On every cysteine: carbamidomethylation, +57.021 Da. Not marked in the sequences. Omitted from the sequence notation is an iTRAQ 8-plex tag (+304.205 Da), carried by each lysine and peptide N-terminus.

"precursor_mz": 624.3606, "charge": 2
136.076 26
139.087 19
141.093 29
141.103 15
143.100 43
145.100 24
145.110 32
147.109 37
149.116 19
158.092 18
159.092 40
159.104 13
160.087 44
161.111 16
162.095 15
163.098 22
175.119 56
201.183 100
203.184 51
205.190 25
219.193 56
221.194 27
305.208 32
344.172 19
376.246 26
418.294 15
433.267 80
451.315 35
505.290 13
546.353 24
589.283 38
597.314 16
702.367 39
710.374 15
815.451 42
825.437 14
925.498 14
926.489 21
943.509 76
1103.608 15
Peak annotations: 175.119 [y1+] | 589.283 [y5+] | 702.367 [y6+] | 815.451 [y7+] | 433.267 [b1+] | 546.353 [b2+] | 158.092 [y1-NH3+] | 344.172 [y2-NH3+] | 159.092 [W immonium]
Potential peptides:
* QLLGGNWR [secure]
Formula: C49[13C]7H90N17[15N]O14
Mass error: -1.8 ppm
Matched intensity: 28%
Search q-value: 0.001
Order not fixed by the main ion series: G4-W7

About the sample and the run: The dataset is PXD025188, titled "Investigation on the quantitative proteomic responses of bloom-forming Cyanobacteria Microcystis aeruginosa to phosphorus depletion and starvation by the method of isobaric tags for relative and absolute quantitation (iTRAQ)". Origin (species): Microcystis aeruginosa. Sample conditions: strain: FACHB-905; material: cells; medium: BG-11 with varied phosphorus; time: 7 days; mixed conditions: phosphorus 5.4 mg/L (2 replicates), 0.054 mg/L (3 replicates), 0 mg/L (3 replicates); fraction: SCX fraction 7. Protein cleavage by trypsin. MS2 spectra: HCD, acquired on Q Exactive HF.